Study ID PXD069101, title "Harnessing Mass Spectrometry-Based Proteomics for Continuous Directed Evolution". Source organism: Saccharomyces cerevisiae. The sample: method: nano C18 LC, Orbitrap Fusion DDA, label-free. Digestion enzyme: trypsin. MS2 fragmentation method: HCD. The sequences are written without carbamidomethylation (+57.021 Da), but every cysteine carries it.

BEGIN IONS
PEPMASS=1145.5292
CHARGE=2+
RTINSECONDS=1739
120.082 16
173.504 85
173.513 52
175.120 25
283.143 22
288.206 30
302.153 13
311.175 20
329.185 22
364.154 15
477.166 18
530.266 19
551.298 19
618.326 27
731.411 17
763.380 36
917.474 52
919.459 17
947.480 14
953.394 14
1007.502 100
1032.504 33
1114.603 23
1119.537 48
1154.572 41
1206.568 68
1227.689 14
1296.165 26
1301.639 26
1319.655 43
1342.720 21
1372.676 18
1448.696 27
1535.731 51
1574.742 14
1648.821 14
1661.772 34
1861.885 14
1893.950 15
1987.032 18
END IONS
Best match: DYSEFLSELSSN(+0.98)GEISQDLR
Chance of being right: 0.99
PTMs: deamidation on N12
Error: +6.7 ppm
Matched intensity: 48%
Bond coverage: 12 of 19
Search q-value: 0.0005
Precursor neutral mass: 2289.044 Da
Order not fixed by the main ion series: D1-F5, G13-E14, S16-D18
Labelled peaks: [(120.082, "Imm-F"), (175.120, "y1"), (288.206, "y2"), (311.175, "ISQ-H2O internal"), (329.185, "ISQ internal"), (364.154, "SEF internal"), (477.166, "b4-H2O"), (618.326, "y5"), (731.411, "y6"), (917.474, "y8"), (953.394, "b8-H2O"), (1032.504, "y9"), (1119.537, "y10"), (1206.568, "y11"), (1301.639, "y12-H2O"), (1319.655, "y12"), (1448.696, "y13"), (1535.731, "y14"), (1648.821, "y15")]